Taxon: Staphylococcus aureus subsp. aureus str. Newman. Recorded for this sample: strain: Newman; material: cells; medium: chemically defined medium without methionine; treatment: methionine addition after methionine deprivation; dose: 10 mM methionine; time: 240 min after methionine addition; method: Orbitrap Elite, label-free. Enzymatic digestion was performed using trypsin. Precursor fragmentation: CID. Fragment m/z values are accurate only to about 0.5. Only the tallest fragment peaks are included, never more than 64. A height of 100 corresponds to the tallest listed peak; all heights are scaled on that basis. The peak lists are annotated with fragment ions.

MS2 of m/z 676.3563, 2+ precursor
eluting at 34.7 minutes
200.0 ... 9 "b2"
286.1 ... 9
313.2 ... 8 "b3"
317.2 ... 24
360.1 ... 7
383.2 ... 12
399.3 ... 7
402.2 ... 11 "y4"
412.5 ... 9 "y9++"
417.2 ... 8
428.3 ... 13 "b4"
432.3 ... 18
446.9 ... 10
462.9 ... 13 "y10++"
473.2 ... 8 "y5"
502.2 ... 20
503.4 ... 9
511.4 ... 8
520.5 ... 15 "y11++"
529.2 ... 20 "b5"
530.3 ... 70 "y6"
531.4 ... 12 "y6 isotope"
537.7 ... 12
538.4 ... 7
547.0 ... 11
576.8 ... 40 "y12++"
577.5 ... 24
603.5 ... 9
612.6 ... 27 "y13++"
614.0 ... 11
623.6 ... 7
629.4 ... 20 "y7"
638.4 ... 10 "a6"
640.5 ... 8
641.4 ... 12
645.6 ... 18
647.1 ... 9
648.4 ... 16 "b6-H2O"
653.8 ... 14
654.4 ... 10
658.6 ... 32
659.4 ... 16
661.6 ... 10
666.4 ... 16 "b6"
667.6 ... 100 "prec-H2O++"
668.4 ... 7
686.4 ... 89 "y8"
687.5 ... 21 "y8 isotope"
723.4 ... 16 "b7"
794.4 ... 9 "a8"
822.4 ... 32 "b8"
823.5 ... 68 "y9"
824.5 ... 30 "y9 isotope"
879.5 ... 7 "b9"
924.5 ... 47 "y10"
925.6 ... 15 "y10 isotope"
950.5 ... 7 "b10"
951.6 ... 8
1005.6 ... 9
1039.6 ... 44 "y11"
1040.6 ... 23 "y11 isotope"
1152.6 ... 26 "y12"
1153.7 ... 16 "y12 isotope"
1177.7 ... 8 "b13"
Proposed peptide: [Carbamidomethyl]-AAIDTHGVGAGAVR (70%)
Observed mass: 1350.698 Da